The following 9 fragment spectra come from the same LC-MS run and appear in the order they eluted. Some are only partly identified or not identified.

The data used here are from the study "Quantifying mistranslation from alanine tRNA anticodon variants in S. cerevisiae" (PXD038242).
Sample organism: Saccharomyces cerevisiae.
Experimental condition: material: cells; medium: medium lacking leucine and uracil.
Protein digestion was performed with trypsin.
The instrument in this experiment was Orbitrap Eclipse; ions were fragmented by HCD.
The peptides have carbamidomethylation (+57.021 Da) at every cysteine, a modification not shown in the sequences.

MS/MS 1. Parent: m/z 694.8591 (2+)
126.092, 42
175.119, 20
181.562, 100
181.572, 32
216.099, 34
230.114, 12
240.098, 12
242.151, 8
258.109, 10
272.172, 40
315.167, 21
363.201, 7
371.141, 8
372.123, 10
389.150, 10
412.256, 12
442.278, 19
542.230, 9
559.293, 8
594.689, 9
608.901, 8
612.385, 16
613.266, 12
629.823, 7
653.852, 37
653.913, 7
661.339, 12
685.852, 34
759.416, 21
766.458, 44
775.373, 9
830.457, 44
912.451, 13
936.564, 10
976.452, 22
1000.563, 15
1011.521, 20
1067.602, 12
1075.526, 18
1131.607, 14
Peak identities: y1+ +R (175.119) | y2+ +P (272.172) | y3+ +K[Acetyl] (442.278) | y4+ +K[Acetyl] (612.385) | y5+ +M[Oxidation] (759.416) | y6+ +A (830.457) | y7+ +K[Acetyl] (1000.563) | y8+ +M (1131.607) | b2+ +QE (258.109) | b3+ +M (389.150) | y6-CH4SO+ (766.458) | y7-CH4SO+ (936.564) | y8-CH4SO+ (1067.602) | b2-H2O+ (240.098) | b3-H2O+ (371.141) | b3-NH3+ (372.123) | b4-NH3+ (542.230) | b5-NH3+ (613.266) | a2+ (230.114) | prec-H2O++ (685.852) | int K[Acetyl]AM[Oxidation]K[Acetyl] (559.293) | immonium K(ac)-NH3 (126.092)
Proposed sequence: QEMK[Acetyl]AM[Oxidation]K[Acetyl]K[Acetyl]PR, probability 0.90

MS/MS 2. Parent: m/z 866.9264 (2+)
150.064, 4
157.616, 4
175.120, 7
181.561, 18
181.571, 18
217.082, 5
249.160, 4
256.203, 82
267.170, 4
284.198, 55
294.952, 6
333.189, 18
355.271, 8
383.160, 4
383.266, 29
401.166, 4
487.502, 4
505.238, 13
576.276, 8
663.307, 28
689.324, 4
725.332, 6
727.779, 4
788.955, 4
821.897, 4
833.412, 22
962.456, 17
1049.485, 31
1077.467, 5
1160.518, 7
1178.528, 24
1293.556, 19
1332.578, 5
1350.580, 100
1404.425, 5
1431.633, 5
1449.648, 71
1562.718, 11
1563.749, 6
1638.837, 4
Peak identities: y1+ +R (175.120) | y3+ +AS (333.189) | y5+ +GD (505.238) | y6+ +A (576.276) | y7+ +S (663.307) | y8+ +K[Acetyl] (833.412) | y9+ +E (962.456) | y10+ +S (1049.485) | y11+ +E (1178.528) | y12+ +D (1293.556) | y13+ +G (1350.580) | y14+ +V (1449.648) | y14++ (725.332) | b2+ +K[Acetyl]L (284.198) | b3+ +V (383.266) | y11-H2O+ (1160.518) | y13-H2O+ (1332.578) | y14-H2O+ (1431.633) | b2-NH3+ (267.170) | a2+ (256.203) | a3+ (355.271) | int ES (217.082) | int VGDE (401.166)
Proposed sequence: K[Acetyl]LVGDESEK[Acetyl]SAGDASR, probability 0.90

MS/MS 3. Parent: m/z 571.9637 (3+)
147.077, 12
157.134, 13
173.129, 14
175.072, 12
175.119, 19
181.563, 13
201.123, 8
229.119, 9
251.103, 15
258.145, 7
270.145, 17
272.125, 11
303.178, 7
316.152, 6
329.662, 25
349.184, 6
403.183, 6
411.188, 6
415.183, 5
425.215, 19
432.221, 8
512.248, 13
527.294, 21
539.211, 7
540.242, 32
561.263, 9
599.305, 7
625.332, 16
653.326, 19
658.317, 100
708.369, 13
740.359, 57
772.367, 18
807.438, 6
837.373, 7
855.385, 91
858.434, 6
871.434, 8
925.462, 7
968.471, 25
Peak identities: y1+ +R (175.119) | y2+ +Q (303.178) | y3+ +E (432.221) | y4+ +E (561.263) | y5+ +P (658.317) | y5++ (329.662) | y7+ +SI (858.434) | b5+ (599.305) | b4-H2O+ (411.188) | b8-H2O+ (925.462) | a2+ (157.134) | int DEK[Acetyl] (415.183)
Proposed sequence: ALDEK[Acetyl]SK[Acetyl]SIPEEQR, probability 0.90

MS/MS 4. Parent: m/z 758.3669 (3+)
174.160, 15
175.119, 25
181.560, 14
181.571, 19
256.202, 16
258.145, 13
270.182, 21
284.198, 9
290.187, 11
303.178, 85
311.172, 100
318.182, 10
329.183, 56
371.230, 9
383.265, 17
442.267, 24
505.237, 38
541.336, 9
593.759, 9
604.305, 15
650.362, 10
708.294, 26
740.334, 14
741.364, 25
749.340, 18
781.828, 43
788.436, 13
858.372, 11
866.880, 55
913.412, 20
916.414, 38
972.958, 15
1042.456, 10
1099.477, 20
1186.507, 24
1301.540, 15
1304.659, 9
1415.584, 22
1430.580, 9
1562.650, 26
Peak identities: y1+ +R (175.119) | y2+ +Q (303.178) | y4+ +SD (505.237) | y5+ +V (604.305) | y6+ +H (741.364) | y8+ +GD (913.412) | y9+ +E (1042.456) | y10+ +G (1099.477) | y11+ +S (1186.507) | y11++ (593.759) | y12+ +D (1301.540) | y13+ +N (1415.584) | y13++ (708.294) | y14+ +F (1562.650) | y14++ (781.828) | y15++ +K[Acetyl] (866.880) | y16++ +V (916.414) | y17++ +I (972.958) | b3+ +ASK[Acetyl] (329.183) | b4+ +I (442.267) | b5+ +V (541.336) | y15-NH3++ (858.372) | b3-H2O+ (311.172) | int K[Acetyl]I-CO (256.202) | int SK[Acetyl] (258.145) | int VK[Acetyl] (270.182) | int K[Acetyl]I (284.198) | int K[Acetyl]F-CO (290.187) | int K[Acetyl]F (318.182) | int SK[Acetyl]I (371.230) | int K[Acetyl]IV (383.265)
Proposed sequence: ASK[Acetyl]IVK[Acetyl]FNDSGEGDHVSDQR, probability 0.90

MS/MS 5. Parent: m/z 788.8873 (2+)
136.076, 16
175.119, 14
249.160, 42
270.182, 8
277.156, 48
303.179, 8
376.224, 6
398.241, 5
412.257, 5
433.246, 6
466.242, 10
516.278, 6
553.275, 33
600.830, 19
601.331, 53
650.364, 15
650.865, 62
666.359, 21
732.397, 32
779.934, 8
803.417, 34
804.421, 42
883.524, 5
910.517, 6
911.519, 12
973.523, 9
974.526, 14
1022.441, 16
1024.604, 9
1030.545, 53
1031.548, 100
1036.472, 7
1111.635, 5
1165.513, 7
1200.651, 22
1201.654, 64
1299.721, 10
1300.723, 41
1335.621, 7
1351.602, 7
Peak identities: y1+ +R (175.119) | y8+ (1036.472) | y9+ +E (1165.513) | y10+ +K[Acetyl] (1335.621) | b3+ +K[Acetyl]AK[Acetyl] (412.257)
Proposed sequence: K[Acetyl]AK[Acetyl]EDFIDQENR, probability 0.40

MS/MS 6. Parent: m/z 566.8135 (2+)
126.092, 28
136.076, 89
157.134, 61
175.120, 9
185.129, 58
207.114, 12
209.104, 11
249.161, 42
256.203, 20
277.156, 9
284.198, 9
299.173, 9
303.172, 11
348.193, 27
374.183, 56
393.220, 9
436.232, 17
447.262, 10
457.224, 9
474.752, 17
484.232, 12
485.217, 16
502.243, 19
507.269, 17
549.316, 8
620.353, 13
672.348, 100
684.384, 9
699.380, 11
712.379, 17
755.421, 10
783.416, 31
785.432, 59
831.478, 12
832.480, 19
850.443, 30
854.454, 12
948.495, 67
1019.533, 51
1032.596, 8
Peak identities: y3+ +HAF (374.183) | y4+ +Q (502.243) | y5+ +K[Acetyl] (672.348) | y6+ +I (785.432) | y6++ (393.220) | y7+ +Y (948.495) | y7++ (474.752) | y8+ +A (1019.533) | b2+ +IA (185.129) | b3+ +Y (348.193) | y4-H2O+ (484.232) | y4-NH3+ (485.217) | a2+ (157.134) | int HA (209.104) | int YI-CO (249.161) | int IK[Acetyl]-CO (256.203) | int YI (277.156) | int IK[Acetyl] (284.198) | int K[Acetyl]Q (299.173) | int K[Acetyl]QH (436.232) | int YIK[Acetyl] (447.262) | int K[Acetyl]QHA (507.269) | int IK[Acetyl]QH (549.316) | immonium K(ac)-NH3 (126.092) | immonium Y (136.076)
Proposed sequence: IAYIK[Acetyl]QHAF, probability 0.99

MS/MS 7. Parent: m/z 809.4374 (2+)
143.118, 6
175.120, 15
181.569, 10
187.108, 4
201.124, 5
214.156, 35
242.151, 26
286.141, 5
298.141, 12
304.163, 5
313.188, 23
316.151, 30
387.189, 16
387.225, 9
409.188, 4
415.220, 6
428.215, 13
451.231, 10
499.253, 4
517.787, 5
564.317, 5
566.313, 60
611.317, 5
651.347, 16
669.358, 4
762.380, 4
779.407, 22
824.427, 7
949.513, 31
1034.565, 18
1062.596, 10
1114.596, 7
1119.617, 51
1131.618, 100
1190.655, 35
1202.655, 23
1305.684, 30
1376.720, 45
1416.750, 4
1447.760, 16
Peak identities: y1+ +R (175.120) | y2+ +E (304.163) | y3+ +F (451.231) | y4+ +L (564.317) | y5+ +S (651.347) | y6+ +Q (779.407) | y7+ +K[Acetyl] (949.513) | y8+ +L (1062.596) | y9+ +G (1119.617) | y10+ +A (1190.655) | y11+ +D (1305.684) | y12+ +A (1376.720) | y13+ +A (1447.760) | b2+ +K[Acetyl]A (242.151) | b3+ +A (313.188) | b4+ +D (428.215) | b5+ +A (499.253) | b7+ +GL (669.358) | y6-NH3+ (762.380) | a1+ (143.118) | a2+ (214.156) | int SL (201.124)
Proposed sequence: K[Acetyl]AADAGLK[Acetyl]QSLFER, probability 0.90

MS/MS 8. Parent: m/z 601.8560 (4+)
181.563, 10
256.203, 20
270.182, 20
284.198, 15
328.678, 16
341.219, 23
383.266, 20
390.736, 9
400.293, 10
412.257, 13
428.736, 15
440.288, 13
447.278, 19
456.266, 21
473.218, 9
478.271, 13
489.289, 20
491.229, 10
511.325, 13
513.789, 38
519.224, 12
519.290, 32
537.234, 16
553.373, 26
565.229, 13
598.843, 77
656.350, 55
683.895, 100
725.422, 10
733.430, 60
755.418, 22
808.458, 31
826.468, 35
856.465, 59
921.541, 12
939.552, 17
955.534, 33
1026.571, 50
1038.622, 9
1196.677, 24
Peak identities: -
Proposed sequence: no confident match

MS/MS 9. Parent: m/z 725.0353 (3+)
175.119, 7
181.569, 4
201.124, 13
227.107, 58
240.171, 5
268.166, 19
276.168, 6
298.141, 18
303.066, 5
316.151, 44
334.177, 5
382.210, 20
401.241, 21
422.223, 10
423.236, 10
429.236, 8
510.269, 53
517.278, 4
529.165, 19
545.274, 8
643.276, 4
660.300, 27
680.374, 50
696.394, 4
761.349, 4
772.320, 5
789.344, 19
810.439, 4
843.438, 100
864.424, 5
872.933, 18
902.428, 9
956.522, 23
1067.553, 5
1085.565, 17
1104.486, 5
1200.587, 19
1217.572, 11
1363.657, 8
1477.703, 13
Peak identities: y1+ +R (175.119) | y2+ +T (276.168) | y3+ +F (423.236) | y4+ +S (510.269) | y5+ +K[Acetyl] (680.374) | y6+ +Y (843.438) | y6++ (422.223) | y7+ +I (956.522) | y8+ +E (1085.565) | y9+ +D (1200.587) | y10+ +Y (1363.657) | y11+ +N (1477.703) | y13++ +PK[Acetyl] (872.933) | b2+ +LS (201.124) | b3+ +D (316.151) | b4+ +I (429.236) | b6+ +PK[Acetyl] (696.394) | b7+ +N (810.439) | b10+ +YDE (1217.572) | y8-H2O+ (1067.553) | y13-NH3++ (864.424) | b3-H2O+ (298.141) | a4+ (401.241) | int PK[Acetyl]-CO (240.171) | int PK[Acetyl] (268.166) | int YK[Acetyl] (334.177) | int PK[Acetyl]N (382.210) | int PK[Acetyl]NY (545.274) | int PK[Acetyl]NYD (660.300) | int PK[Acetyl]NYDE (789.344)
Proposed sequence: LSDIPK[Acetyl]NYDEIYK[Acetyl]SFTR, probability 0.90